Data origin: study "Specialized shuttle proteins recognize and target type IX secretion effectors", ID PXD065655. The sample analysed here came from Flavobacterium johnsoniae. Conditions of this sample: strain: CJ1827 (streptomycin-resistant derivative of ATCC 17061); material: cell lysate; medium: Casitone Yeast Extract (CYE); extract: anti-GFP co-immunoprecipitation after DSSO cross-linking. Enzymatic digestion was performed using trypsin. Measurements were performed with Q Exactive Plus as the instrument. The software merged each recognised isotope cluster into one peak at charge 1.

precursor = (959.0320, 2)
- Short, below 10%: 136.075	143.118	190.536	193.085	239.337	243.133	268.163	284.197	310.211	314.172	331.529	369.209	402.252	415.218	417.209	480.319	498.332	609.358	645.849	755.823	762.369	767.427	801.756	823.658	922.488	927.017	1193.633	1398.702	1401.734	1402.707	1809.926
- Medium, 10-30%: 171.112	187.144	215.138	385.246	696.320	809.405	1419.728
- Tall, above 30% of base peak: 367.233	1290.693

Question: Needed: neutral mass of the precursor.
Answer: With 1.00728 as the proton mass, (m/z − 1.00728) × 2 = 1916.049 Da.

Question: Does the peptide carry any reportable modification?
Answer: No modification to report.

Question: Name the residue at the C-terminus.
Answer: Lysine (K).

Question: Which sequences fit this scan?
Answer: AVLTIEPGTLIIGDFETK
Confidence: very strong, 99%

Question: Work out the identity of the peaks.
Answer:
  143.118 a(2)+
  171.112 b(2)+
  187.144 internal-LT-CO
  215.138 internal-LT
  243.133 internal-IE
  284.197 b(3)+
  367.233 b(4)-H2O+
  385.246 b(4)+
  480.319 b(5)-H2O+
  498.332 b(5)+
  609.358 b(6)-H2O+
  645.849 y(12)++
  696.320 y(6)+
  809.405 y(7)+
  922.488 y(8)+
  1193.633 y(11)+
  1290.693 y(12)+
  1401.734 y(13)-H2O+
  1402.707 y(13)-NH3+
  1419.728 y(13)+